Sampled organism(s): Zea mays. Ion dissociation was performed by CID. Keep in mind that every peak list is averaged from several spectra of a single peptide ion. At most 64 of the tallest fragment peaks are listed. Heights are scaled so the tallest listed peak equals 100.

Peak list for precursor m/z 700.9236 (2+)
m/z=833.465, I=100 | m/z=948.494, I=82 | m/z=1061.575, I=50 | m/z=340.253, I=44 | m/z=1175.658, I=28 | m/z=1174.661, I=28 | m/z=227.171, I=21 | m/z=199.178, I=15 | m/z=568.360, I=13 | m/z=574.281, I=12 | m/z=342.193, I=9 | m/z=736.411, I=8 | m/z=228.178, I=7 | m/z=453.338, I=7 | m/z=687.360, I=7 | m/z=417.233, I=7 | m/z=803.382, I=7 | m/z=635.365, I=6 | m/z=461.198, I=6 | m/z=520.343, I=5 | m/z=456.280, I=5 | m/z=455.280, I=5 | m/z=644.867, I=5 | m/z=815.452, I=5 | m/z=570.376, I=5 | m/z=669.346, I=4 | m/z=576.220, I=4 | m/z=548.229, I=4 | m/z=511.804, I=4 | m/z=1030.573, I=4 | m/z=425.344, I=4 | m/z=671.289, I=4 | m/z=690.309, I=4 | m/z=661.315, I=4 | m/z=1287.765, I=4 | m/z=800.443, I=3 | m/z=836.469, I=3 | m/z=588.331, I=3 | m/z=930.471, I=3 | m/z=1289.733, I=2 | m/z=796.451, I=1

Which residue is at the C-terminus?
Lysine, written K.

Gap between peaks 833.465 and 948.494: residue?
The gap comes to 115.029. The residue that fits is aspartate (D), residue mass 115.027.

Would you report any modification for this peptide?
No, nothing to report.

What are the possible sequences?
1. LLLLDPTDFLIK	confident, 99%

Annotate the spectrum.
199.178 = a2, 227.171 = b2, 228.178 = b2 M+1, 340.253 = b3, 342.193 = internal LLD, 417.233 = y7^2+, 425.344 = a4, 453.338 = b4, 455.280 = internal LLLD, 461.198 = internal PTDF, 520.343 = y4, 568.360 = b5, 574.281 = internal PTDFL, 635.365 = y5, 687.360 = internal PTDFLI, 736.411 = y6, 815.452 = y7-H2O, 833.465 = y7, 930.471 = y8-H2O, 948.494 = y8, 1061.575 = y9, 1174.661 = y10, 1175.658 = y10 M+1, 1287.765 = y11

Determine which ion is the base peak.
At m/z 833.465: y7, corresponding to the last 7 residues (PTDFLIK), charge 1+.